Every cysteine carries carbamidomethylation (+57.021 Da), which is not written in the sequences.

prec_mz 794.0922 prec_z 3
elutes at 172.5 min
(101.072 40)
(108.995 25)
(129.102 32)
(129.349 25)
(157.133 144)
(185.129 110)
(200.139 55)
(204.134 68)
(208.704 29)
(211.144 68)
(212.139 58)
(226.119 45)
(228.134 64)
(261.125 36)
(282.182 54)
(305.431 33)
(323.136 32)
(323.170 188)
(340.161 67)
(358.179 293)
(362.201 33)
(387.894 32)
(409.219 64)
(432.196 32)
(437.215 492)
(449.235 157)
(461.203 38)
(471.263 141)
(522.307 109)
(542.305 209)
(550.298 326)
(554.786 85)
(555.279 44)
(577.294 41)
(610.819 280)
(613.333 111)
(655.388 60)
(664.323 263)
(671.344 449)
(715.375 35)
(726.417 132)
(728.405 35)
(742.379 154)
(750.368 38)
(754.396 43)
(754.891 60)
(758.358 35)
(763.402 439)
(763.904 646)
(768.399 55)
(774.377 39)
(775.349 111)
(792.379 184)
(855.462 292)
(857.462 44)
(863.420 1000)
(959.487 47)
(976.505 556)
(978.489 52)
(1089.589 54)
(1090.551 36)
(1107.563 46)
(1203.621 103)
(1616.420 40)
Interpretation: ALPLM[Oxidation]LAEPPQNLIAQSQSGTGK (0.99)
Formula: C103H174N28O34S; Monoisotopic mass: 2379.2468 Da; Bond coverage: 16 of 22; Species: Homo sapiens; Observed mass: 2379.255 Da; Residues whose order the peaks leave open: A1-L2, L4-M5, P9-Q11, G20-T21, G22-K23
Ion assignments: imm(Q) = 101.072, y1-H2O = 129.102, a2 = 157.133, b2 = 185.129, internal NL-CO = 200.139, y2 = 204.134, internal LP = 211.144, internal PQ = 226.119, internal NL = 228.134, internal LM[Oxidation] = 261.125, b3 = 282.182, internal PPQ = 323.170, internal PQN = 340.161, internal PLM[Oxidation] = 358.179, y4 = 362.201, internal PPQN = 437.215, y5 = 449.235, internal M[Oxidation]LAE = 461.203, internal LPLM[Oxidation] = 471.263, b5 = 542.305, internal PPQNL = 550.298, y6 = 577.294, b6 = 655.388, y7 = 664.323, internal PLM[Oxidation]LAE = 671.344, b7 = 726.417, y15-H2O²⁺ = 754.396, y15-NH3²⁺ = 754.891, y15²⁺ = 763.402, y15²⁺ M+1 = 763.904, y8-H2O = 774.377, y8-NH3 = 775.349, y8 = 792.379, b8 = 855.462, y9 = 863.420, y10-NH3 = 959.487, y10 = 976.505, y11 = 1089.589, y12 = 1203.621

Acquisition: organism=Homo sapiens. The sample: method: Q Exactive, LC-MS/MS. Precursor fragmentation: HCD.